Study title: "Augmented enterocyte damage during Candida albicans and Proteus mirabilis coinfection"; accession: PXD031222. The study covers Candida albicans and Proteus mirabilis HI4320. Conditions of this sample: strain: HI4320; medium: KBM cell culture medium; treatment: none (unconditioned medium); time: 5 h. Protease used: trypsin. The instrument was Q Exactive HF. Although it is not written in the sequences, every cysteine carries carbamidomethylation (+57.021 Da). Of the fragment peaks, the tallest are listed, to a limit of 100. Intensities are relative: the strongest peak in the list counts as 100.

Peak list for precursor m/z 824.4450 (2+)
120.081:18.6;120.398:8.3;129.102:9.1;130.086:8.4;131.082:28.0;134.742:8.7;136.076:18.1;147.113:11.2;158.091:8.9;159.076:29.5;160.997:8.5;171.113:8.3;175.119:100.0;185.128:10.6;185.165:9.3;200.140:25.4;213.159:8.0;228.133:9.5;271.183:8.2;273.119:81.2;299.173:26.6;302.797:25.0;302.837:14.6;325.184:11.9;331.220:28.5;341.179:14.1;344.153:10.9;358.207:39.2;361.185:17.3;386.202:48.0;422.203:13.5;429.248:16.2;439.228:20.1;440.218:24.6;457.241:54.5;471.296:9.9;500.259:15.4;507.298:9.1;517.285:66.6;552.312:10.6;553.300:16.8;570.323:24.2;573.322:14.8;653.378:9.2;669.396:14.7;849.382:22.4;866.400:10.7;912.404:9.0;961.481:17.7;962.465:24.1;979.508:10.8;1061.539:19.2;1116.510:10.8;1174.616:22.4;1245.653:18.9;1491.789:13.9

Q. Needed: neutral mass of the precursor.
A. Multiplying (m/z − 1.00728) by 2 gives a neutral mass of 1646.875 Da.

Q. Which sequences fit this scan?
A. SANIALVLYADGERR (99%)

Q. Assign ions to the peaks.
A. 175.12 = y1, 273.12 = b3, 517.29 = y4, 457.24 = b5, 386.20 = b4, 358.21 = a4, 159.08 = b2, 331.22 = y2, 131.08 = a2, 299.17 = int(ANI), 200.14 = int(NI-CO), 440.22 = b5-NH3, 570.32 = b6, 962.47 = y8-NH3, 1174.62 = y10-NH3, 849.38 = y7-NH3, 439.23 = b5-H2O, 1061.54 = y9-NH3, 1245.65 = y11-NH3, 136.08 = immonium Y, 961.48 = y8-H2O, 553.30 = b6-NH3, 429.25 = a5, 500.26 = y4-NH3, 669.40 = b7, 185.13 = int(IA), 552.31 = b6-H2O, 228.13 = int(NI), 185.17 = int(LV-CO), 158.09 = y1-NH3, 213.16 = int(LV)

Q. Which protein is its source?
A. Large ribosomal subunit protein uL2 (rplB, B4F1I7, Proteus mirabilis), residues 88 to 102.